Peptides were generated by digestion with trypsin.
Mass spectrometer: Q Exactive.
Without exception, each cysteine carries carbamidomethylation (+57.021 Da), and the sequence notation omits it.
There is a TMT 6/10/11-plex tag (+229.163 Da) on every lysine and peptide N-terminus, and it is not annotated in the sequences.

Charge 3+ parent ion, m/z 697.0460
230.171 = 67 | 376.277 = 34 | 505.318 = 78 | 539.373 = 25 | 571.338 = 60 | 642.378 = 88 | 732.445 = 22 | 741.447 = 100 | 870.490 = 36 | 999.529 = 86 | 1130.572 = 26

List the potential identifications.
VQNAVEEMVQNLEK (0.99)

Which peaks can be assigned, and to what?
230.17 whole tag
376.28 y1
505.32 y2
571.34 b3
642.38 b4
732.45 y4
741.45 b5
870.49 b6
999.53 b7
1130.57 b8